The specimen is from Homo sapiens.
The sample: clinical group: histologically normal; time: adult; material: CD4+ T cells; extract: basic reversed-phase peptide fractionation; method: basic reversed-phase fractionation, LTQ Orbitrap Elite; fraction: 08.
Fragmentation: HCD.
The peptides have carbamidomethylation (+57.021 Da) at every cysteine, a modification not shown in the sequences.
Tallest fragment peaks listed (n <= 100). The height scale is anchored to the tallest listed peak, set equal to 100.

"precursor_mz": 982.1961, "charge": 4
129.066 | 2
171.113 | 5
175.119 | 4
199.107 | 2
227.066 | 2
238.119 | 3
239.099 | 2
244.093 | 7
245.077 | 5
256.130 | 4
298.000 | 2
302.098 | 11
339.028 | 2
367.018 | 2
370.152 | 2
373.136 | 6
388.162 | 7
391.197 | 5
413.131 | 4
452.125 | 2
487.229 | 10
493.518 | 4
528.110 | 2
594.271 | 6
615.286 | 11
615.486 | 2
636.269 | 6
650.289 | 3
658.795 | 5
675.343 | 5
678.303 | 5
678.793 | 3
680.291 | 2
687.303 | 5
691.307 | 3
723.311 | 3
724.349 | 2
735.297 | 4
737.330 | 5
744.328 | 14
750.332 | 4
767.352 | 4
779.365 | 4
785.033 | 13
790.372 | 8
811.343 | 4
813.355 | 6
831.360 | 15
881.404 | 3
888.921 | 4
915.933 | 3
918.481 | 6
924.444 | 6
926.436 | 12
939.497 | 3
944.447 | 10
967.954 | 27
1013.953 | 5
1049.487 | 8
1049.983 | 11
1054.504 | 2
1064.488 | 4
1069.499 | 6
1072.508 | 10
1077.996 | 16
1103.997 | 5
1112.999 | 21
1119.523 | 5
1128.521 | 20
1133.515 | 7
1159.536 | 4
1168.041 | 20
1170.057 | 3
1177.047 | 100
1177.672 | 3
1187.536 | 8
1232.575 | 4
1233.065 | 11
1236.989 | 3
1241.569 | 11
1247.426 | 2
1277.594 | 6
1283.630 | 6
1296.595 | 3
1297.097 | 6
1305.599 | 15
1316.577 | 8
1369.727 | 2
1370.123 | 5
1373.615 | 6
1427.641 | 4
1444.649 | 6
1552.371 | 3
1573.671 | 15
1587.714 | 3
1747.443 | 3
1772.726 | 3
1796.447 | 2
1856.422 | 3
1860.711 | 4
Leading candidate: SYHVQESLQDEGAEPTGYSAELSSEGIRDDRNEEK, probability 99%
Bonds covered: 21 of 34 | Source protein: Ezrin (EZR, P15311) | Observed mass: 3924.755 Da | Stretches of unproven order: S1-H3, E21-S23, S24-D29, R31-K35
Peak labels: 129.066 = int. GA; 171.113 = int. GI; 199.107 = int. PT; 227.066 = int. DE-H2O; 238.119 = int. PTG-H2O; 244.093 = int. QD; 245.077 = int. DE; 256.130 = int. PTG; 302.098 = int. DEG; 370.152 = b3-H2O; 373.136 = int. QDE; 388.162 = b3; 487.229 = b4; 594.271 = b10^2; 615.286 = b5; 658.795 = b11^2; 675.343 = y5; 678.303 = b12-H2O^2; 678.793 = b12-NH3^2; 687.303 = b12^2; 724.349 = y12^2; 744.328 = b6; 785.033 = y21^3; 790.372 = y6; 813.355 = b7-H2O; 831.360 = b7; 888.921 = y15^2; 915.933 = y16-NH3^2; 924.444 = y16^2; 926.436 = b8-H2O; 944.447 = b8; 967.954 = y17^2; 1049.487 = y18^2; 1049.983 = y18^2 M+1; 1054.504 = b9-H2O; 1069.499 = y19-NH3^2; 1072.508 = b9; 1077.996 = y19^2; 1119.523 = y20-H2O^2; 1128.521 = y20^2; 1159.536 = a10; 1168.041 = y21-H2O^2; 1177.047 = y21^2; 1187.536 = b10; 1232.575 = y22-H2O^2; 1233.065 = y22-NH3^2; 1241.569 = y22^2; 1296.595 = y24-H2O^2; 1297.097 = y24-NH3^2; 1305.599 = y24^2; 1316.577 = b11; 1370.123 = y25^2; 1373.615 = b12; 1427.641 = y26^2; 1444.649 = b13; 1573.671 = b14